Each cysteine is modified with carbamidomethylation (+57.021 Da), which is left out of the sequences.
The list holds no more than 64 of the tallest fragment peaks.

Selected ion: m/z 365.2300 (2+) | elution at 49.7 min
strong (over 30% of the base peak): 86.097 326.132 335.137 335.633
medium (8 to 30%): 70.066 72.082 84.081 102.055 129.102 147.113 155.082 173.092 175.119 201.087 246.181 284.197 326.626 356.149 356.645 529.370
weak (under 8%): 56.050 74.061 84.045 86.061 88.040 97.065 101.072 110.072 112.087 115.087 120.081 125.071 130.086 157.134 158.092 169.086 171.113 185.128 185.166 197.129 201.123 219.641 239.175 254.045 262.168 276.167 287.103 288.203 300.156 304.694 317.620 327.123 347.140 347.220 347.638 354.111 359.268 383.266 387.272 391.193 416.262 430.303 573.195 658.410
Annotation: 147.11 is y(1) +K, 246.18 is y(2) +V, 359.27 is y(3) +L, 430.30 is y(4) +A, 529.37 is y(5) +V, 201.09 is b(2) +EA, 300.16 is b(3) +V, 129.10 is y(1)-H2O, 130.09 is y(1)-NH3, 102.06 is a(1), 173.09 is a(2), 284.20 is VAL internal, 383.27 is VALV internal, 72.08 is Imm-V, 84.05 is Imm-E-H2O, 84.08 is Imm-K-NH3, 86.10 is Imm-L/I
Call: EAVALVK
Probability: 65%
Alternative assignments: AVEALVK 5%; none of these 30%
More than one peptide fits the precursor and some of the fragments.

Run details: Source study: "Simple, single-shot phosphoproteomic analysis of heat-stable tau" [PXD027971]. Species in the dataset: Macaca mulatta and Rattus norvegicus. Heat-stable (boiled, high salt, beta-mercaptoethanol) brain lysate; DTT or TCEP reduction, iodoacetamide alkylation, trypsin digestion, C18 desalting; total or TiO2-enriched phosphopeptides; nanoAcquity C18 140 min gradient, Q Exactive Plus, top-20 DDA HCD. Conditions of this sample: material: dorsolateral prefrontal cortex; time: 19.5 years of age; age group: aged, low tau phosphorylation; extract: heat-stable fraction, total lysate (unenriched). enzyme=trypsin.